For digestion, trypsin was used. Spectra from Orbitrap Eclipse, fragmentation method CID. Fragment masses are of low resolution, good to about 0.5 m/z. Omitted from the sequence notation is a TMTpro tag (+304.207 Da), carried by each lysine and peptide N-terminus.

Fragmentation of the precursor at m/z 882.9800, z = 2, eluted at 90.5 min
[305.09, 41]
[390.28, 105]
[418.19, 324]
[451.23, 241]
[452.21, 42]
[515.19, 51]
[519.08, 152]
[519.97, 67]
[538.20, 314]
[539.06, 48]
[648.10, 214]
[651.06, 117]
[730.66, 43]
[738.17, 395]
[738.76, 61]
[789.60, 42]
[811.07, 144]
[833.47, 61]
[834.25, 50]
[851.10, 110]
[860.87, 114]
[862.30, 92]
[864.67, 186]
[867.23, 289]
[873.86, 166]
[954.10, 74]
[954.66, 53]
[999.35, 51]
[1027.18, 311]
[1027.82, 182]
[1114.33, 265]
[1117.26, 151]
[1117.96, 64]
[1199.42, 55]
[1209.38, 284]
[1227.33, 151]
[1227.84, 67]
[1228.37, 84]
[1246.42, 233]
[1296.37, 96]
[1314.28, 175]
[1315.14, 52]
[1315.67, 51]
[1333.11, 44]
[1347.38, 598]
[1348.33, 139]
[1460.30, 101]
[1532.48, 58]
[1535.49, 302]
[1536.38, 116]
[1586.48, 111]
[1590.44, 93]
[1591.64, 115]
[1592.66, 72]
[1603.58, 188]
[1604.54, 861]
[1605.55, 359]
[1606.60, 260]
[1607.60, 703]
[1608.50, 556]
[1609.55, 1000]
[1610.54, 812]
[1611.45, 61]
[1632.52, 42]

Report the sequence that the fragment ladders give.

Since the precursor at m/z 882.9800 has charge 2+, its neutral mass is 1763.945 Da.

In the y series, reading runs from the C-terminus and begins at water plus a proton (19.018):
y1 451.23: +432.21 = K(+304.21)
y2 538.20: +86.97 = S
y3 651.06: +112.86 = L/I
y4 738.17: +87.11 = S
y5 867.23: +129.06 = E
y6 954.10: +86.87 = S
y7 1117.26: +163.16 = maybe Y
y8 1246.42: +129.16 = E
y9 1347.38: +100.96 = T
Final y -> MH+: 417.57 = L/I with the terminal +304.21

Start at 1.007 (a proton) and follow the b series from the N-terminus:
b1 418.19: +417.18 = L/I with the terminal +304.21
b2 519.08: +100.89 = T
b3 648.10: +129.02 = E
b4 811.07: +162.97 = maybe Y
b6 1027.18: +216.11 = a gap that may be C + L/I, or D + T, or E + S (this step gives no order)
b7 1114.33: +87.15 = S
b8 1227.33: +113.00 = L/I
b9 1314.28: +86.95 = S
Mass difference, last b ion to MH+ minus H2O: 432.66 = K(+304.21)

Putting the steps together: LTE(162.97 Da)SESLSK. This is not a full sequence. L is written for L/I.

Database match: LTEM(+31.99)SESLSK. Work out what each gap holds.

M(+31.99) weighs 163.030, for the gap of 162.97.
Calculated mass 1763.947 Da; observed 1763.945 Da.

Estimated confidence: probable, 90%
Fragment assignments: y(9) (1347.38), y(4) (738.17), b(1) (418.19), y(2) (538.20), b(6) (1027.18), y(5) (867.23), b(8)-H2O (1209.38), b(7) (1114.33), y(1) (451.23), y(8) (1246.42), b(3) (648.10), b(9) (1314.28), precursor-H2O 2+ (873.86), b(2) (519.08), b(8) (1227.33), y(7) (1117.26), b(4) (811.07), y(9) iso1 (1348.33), y(3) (651.06), a(1) (390.28), b(9)-H2O (1296.37), y(6) (954.10), b(2) iso1 (519.97), a(8) (1199.42), b(9) iso1 (1315.14), a(6) (999.35), y(2) iso1 (539.06), y(1) iso1 (452.21)